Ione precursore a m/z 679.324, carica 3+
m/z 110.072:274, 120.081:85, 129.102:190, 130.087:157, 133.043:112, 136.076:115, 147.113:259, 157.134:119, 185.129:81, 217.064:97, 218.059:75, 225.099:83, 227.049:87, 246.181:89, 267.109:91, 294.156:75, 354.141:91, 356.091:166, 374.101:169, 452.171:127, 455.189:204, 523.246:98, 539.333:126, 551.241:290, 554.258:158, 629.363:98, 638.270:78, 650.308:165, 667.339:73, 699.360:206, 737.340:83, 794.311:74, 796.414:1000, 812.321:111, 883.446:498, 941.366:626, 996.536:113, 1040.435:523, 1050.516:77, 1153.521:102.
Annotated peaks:
| m/z | ion |
|---|---|
| 147.113 | y1 |
| 246.181 | y2 |
| 539.333 | y5 |
| 699.360 | y6 |
| 796.414 | y7 |
| 883.446 | y8 |
| 996.536 | y9 |
| 374.101 | b3 |
| 812.321 | b7 |
| 941.366 | b8 |
| 1040.435 | b9 |
| 1153.521 | b10 |
| 129.102 | y1-18 |
| 130.087 | y1-17 |
| 227.049 | b2-18 |
| 356.091 | b3-18 |
| 794.311 | b7-18 |
| 217.064 | a2 |
| 218.059 | internal C[+57.0215]G |
| 225.099 | internal SH |
| 267.109 | internal HE |
| 294.156 | internal GHV |
| 354.141 | internal SHE |
| 452.171 | internal PC[+57.0215]GH |
| 455.189 | internal TSHE |
| 551.241 | internal PC[+57.0215]GHV |
| 650.308 | internal PC[+57.0215]GHVV |
| 110.072 | imm H |
| 133.043 | imm C(cam) |
Likeliest peptide: C[+39.9949]TEITSHEVISPC[+57.0215]GHVVK
Conf.: 75%
Other contenders: other, probability 25%
Measured neutral mass: 2034.950 Da

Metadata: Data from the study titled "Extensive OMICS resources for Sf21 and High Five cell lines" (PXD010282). Species listed for the study: Spodoptera frugiperda and Trichoplusia ni. Conditions of this sample: strain: Sf21; material: cells; extract: tryptic peptides, high pH reversed-phase prefractionated; method: MaxQuant Andromeda peak list, HCD FTMS. For digestion, trypsin was used. Charge deconvolution was applied to those fragments whose charge was readable.